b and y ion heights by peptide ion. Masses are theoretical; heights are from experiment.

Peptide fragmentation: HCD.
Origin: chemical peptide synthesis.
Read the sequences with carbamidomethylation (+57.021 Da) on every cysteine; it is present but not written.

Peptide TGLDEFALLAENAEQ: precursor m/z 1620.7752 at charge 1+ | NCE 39
159.076 ... 26 (b2) | 272.160 ... 34 (b3) | 387.187 ... 100 (b4) | 516.230 ... 43 (b5) | 663.298 ... 30 (b6) |
734.336 ... 55 (b7) | 847.420 ... 19 (b8)

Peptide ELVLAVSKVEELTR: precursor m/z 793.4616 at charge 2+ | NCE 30
175.119 ... 11 (y1) | 243.134 ... 57 (b2) | 276.167 ... 2 (y2) | 342.202 ... 50 (b3) | 389.251 ... 6 (y3) |
455.286 ... 13 (b4) | 481.269 ... 4 (y8++) | 518.293 ... 10 (y4) | 526.324 ... 27 (b5) | 530.803 ... 10 (y9++) |
566.322 ... 20 (y10++) | 622.864 ... 44 (y11++) | 625.392 ... 8 (b6) | 647.336 ... 15 (y5) | 672.398 ... 31 (y12++) |
712.424 ... 2 (b7) | 728.940 ... 11 (y13++) | 746.404 ... 32 (y6) | 874.499 ... 26 (y7) | 939.587 ... 2 (b9) |
961.531 ... 100 (y8) | 1060.600 ... 74 (y9) | 1131.637 ... 78 (y10) | 1244.721 ... 53 (y11) | 1343.789 ... 10 (y12)

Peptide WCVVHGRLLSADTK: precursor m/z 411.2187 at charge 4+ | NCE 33
147.113 ... 57 (y1) | 248.160 ... 100 (y2) | 347.117 ... 3 (b2) | 363.187 ... 5 (y3) | 366.540 ... 6 (y10+++) |
446.186 ... 2 (b3) | 480.777 ... 14 (y9++) | 485.929 ... 3 (y13+++) | 521.257 ... 7 (y5) | 549.307 ... 32 (y10++) |
598.841 ... 30 (y11++) | 604.821 ... 23 (b10++) | 648.375 ... 5 (y12++) | 960.547 ... 5 (y9)

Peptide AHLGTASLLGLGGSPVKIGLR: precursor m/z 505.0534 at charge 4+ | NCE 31
175.119 ... 4 (y1) | 209.103 ... 3 (b2) | 288.203 ... 1 (y2) | 319.666 ... 1 (b7++) | 322.187 ... 4 (b3) |
345.224 ... 6 (y3) | 366.233 ... 2 (y11+++) | 376.208 ... 1 (b8++) | 391.766 ... 14 (y7++) | 422.935 ... 2 (y13+++) |
432.751 ... 2 (b9++) | 435.282 ... 4 (y8++) | 458.309 ... 6 (y4) | 461.261 ... 2 (b10++) | 463.793 ... 7 (y9++) |
480.257 ... 2 (b5) | 492.303 ... 63 (y10++) | 548.846 ... 22 (y11++) | 551.294 ... 6 (b6) | 577.356 ... 100 (y12++) |
586.404 ... 5 (y5) | 633.898 ... 19 (y13++) | 638.326 ... 19 (b7) | 685.472 ... 1 (y6) | 751.410 ... 21 (b8) |
782.525 ... 15 (y7) | 864.494 ... 3 (b9) | 869.557 ... 2 (y8) | 921.515 ... 8 (b10) | 926.578 ... 2 (y9) |
983.600 ... 7 (y10)

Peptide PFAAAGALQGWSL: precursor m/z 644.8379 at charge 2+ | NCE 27
132.102 ... 18 (y1) | 219.134 ... 100 (y2) | 245.128 ... 16 (b2) | 316.166 ... 25 (b3) | 387.203 ... 24 (b4) |
405.213 ... 9 (y3) | 458.240 ... 18 (b5) | 462.235 ... 5 (y4) | 515.261 ... 15 (b6) | 586.298 ... 45 (b7) |
590.293 ... 13 (y5) | 699.382 ... 27 (b8) | 703.377 ... 8 (y6) | 774.414 ... 2 (y7) | 827.441 ... 30 (b9) |
831.436 ... 2 (y8) | 884.462 ... 51 (b10) | 902.473 ... 5 (y9) | 973.510 ... 2 (y10) | 1044.547 ... 2 (y11) |
1070.542 ... 14 (b11) | 1157.574 ... 3 (b12)

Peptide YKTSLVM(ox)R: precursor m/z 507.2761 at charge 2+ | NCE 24
175.119 ... 2 (y1) | 292.166 ... 46 (b2) | 322.154 ... 2 (y2) | 361.697 ... 1 (y6++) | 393.213 ... 7 (b3) |
421.223 ... 6 (y3) | 425.744 ... 19 (y7++) | 480.245 ... 1 (b4) | 534.307 ... 4 (y4) | 593.329 ... 2 (b5) |
621.339 ... 20 (y5) | 692.398 ... 1 (b6) | 722.387 ... 100 (y6) | 839.433 ... 1 (b7) | 850.482 ... 1 (y7)

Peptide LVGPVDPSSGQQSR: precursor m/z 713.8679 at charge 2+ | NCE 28
175.119 ... 10 (y1) | 213.160 ... 11 (b2) | 262.151 ... 4 (y2) | 270.181 ... 3 (b3) | 423.707 ... 7 (y8++) |
466.302 ... 6 (b5) | 481.220 ... 6 (y9++) | 575.290 ... 8 (y5) | 579.281 ... 46 (y11++) | 581.329 ... 14 (b6) |
607.792 ... 100 (y12++) | 657.326 ... 12 (y13++) | 662.322 ... 16 (y6) | 749.354 ... 6 (y7) | 846.406 ... 100 (y8) |
961.433 ... 35 (y9) | 1060.502 ... 8 (y10) | 1214.576 ... 23 (y12)

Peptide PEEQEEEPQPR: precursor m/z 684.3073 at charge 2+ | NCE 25
175.119 ... 3 (y1) | 227.103 ... 65 (b2) | 272.172 ... 35 (y2) | 356.145 ... 43 (b3) | 400.230 ... 4 (y3) |
484.204 ... 30 (b4) | 497.283 ... 100 (y4) | 506.738 ... 2 (y8++) | 571.260 ... 6 (y9++) | 613.246 ... 28 (b5) |
626.326 ... 44 (y5) | 635.781 ... 6 (y10++) | 742.289 ... 22 (b6) | 755.368 ... 47 (y6) | 871.332 ... 34 (b7) |
884.411 ... 39 (y7) | 968.384 ... 2 (b8) | 1012.469 ... 30 (y8) | 1096.443 ... 11 (b9) | 1141.512 ... 53 (y9) |
1193.496 ... 1 (b10) | 1270.555 ... 12 (y10)

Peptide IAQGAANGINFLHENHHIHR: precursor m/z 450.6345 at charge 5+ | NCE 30
175.119 ... 42 (y1) | 185.128 ... 19 (b2) | 281.664 ... 28 (y4++) | 312.178 ... 50 (y2) | 313.187 ... 41 (b3) |
360.513 ... 5 (y8+++) | 370.208 ... 46 (b4) | 398.208 ... 14 (y9+++) | 407.215 ... 10 (y6++) | 425.262 ... 35 (y3) |
441.246 ... 26 (b5) | 447.230 ... 4 (y10+++) | 471.736 ... 20 (y7++) | 485.245 ... 38 (y11+++) | 512.283 ... 8 (b6) |
522.939 ... 4 (y12+++) | 540.266 ... 100 (y8++) | 541.947 ... 9 (y13+++) | 562.321 ... 32 (y4) | 596.808 ... 66 (y9++) |
670.342 ... 40 (y10++) | 699.380 ... 5 (y5) | 718.868 ... 24 (b14++) | 727.363 ... 99 (y11++) | 783.905 ... 3 (y12++) |
812.416 ... 14 (y13++) | 813.423 ... 24 (y6) | 869.438 ... 3 (y14++) | 942.465 ... 20 (y7) | 1079.524 ... 13 (y8)

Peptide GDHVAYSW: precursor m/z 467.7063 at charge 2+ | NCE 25
205.095 ... 100 (b4++) | 205.097 ... 100 (y1) | 292.129 ... 58 (y2) | 310.115 ... 17 (b3) | 322.145 ... 1 (b6++) |
365.661 ... 3 (b7++) | 409.183 ... 29 (b4) | 455.193 ... 2 (y3) | 480.220 ... 43 (b5) | 643.283 ... 56 (b6) |
730.315 ... 78 (b7)

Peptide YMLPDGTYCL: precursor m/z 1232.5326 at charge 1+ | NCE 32
292.133 ... 45 (y2) | 295.111 ... 45 (b2) | 455.196 ... 14 (y3) | 825.345 ... 100 (y7) | 938.429 ... 16 (y8)

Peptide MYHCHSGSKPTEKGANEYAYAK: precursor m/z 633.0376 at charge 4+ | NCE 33
147.113 ... 80 (y1) | 218.150 ... 67 (y2) | 295.111 ... 14 (b2) | 381.213 ... 38 (y3) | 432.170 ... 53 (b3) |
452.250 ... 29 (y4) | 481.237 ... 24 (y13+++) | 544.724 ... 20 (b9++) | 557.780 ... 26 (y10++) | 615.314 ... 34 (y5) |
622.301 ... 21 (y11++) | 699.993 ... 44 (y19+++) | 721.352 ... 100 (y13++) | 744.356 ... 29 (y6) | 745.680 ... 42 (y20+++) |
772.343 ... 15 (b13++) | 800.034 ... 26 (y21+++) | 858.399 ... 26 (y7) | 929.436 ... 21 (y8) | 969.471 ... 25 (y18++) |
986.458 ... 62 (y9) | 1049.487 ... 13 (y19++) | 1074.965 ... 23 (b19++) | 1441.696 ... 17 (y13)